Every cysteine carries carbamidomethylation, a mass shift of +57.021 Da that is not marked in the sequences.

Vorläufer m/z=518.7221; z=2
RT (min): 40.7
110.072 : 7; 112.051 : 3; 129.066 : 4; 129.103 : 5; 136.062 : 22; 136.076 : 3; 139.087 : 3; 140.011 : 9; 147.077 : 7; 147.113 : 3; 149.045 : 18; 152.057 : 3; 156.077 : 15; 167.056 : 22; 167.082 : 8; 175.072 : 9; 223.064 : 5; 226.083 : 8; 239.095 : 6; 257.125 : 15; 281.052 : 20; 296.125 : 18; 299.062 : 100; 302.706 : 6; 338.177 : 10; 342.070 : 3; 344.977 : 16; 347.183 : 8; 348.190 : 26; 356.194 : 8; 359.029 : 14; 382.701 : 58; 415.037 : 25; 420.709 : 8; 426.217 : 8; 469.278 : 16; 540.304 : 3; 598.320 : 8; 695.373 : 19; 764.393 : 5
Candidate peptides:
1. SSS[Phospho]PELVTH 0.99
Modified residues: phosphorylation on S3
Molecular formula: C40H66N11O19P
Mass error: +2.2 ppm
Matched intensity: 37%
Bond coverage: 7 of 8
Protein: Rho GTPase-activating protein 1 (ARHGAP1, Q07960)
Precursor neutral mass: 1035.430 Da
Residues the ladder does not order: none
Matched peaks: 382.701 = y7-H3PO4++; 348.190 = y6++; 695.373 = y6+; 469.278 = y4+; 257.125 = y2+; 156.077 = y1+; 175.072 = b2+; 598.320 = y5+; 356.194 = y3+; 426.217 = y8-H3PO4++; 147.077 = a2+; 110.072 = immonium H; 764.393 = y7-H3PO4+; 342.070 = b3+; 540.304 = PELVT internal

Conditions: Organism(s): Homo sapiens. Experimental condition: material: brain tissue, hippocampal formation; clinical group: Alzheimer's disease (Braak stage III-IV); extract: Fe(III)-IMAC phosphopeptide enrichment. Digestion was done with trypsin. The mass spectrometer used was Q Exactive HF, with HCD as the fragmentation method.